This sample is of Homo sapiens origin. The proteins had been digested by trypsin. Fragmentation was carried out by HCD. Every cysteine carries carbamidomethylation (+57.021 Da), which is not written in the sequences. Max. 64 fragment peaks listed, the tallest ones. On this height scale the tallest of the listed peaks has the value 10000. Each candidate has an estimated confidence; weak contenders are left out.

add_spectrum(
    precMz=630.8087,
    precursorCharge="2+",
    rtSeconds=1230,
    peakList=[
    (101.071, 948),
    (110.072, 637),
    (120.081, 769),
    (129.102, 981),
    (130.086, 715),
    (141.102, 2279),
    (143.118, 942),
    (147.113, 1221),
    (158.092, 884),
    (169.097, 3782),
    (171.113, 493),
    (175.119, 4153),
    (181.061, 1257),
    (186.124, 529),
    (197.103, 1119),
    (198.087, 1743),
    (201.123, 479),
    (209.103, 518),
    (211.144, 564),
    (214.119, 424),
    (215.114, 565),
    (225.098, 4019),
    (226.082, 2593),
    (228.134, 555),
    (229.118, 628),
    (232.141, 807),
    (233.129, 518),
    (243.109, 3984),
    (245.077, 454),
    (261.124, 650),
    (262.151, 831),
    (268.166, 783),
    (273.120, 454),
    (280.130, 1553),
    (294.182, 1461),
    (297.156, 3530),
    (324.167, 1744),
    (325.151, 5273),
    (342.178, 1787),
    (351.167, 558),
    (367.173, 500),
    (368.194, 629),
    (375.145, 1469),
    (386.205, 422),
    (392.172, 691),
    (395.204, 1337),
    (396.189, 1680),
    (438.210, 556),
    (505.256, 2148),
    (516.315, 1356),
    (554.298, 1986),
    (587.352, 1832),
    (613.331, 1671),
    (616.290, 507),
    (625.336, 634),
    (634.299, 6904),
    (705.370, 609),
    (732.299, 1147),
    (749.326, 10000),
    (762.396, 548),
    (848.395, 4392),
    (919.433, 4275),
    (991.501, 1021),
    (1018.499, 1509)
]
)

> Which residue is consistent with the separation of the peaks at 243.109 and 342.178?
A gap of 99.069 fits valine (V), residue mass 99.068.

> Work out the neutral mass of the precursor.
A neutral mass of 1259.603 Da follows from (m/z − 1.00728) × 2.

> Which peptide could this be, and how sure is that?
#1 QNVAVN(+0.98)ELCGR [very strong]

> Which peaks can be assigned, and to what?
101.071 = a1, 143.118 = int VA-CO, 158.092 = y1-NH3, 171.113 = int VA, 175.119 = y1, 186.124 = int NV-CO, 214.119 = int NV, 215.114 = a2, 225.098 = b2-H2O, 226.082 = b2-NH3, 232.141 = y2, 243.109 = b2, 245.077 = int N(+0.98)E, 324.167 = b3-H2O, 325.151 = b3-NH3, 342.178 = b3, 375.145 = y3-NH3, 392.172 = y3, 395.204 = b4-H2O, 396.189 = b4-NH3, 505.256 = y4, 616.290 = y5-H2O, 634.299 = y5, 732.299 = y6-NH3, 749.326 = y6, 848.395 = y7, 919.433 = y8, 1018.499 = y9

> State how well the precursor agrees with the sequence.
Compared with the calculated m/z (630.8037), the error amounts to +7.9 ppm.

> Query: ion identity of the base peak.
m/z 749.326: y6, the last 6 residues (NELCGR), charge 1+.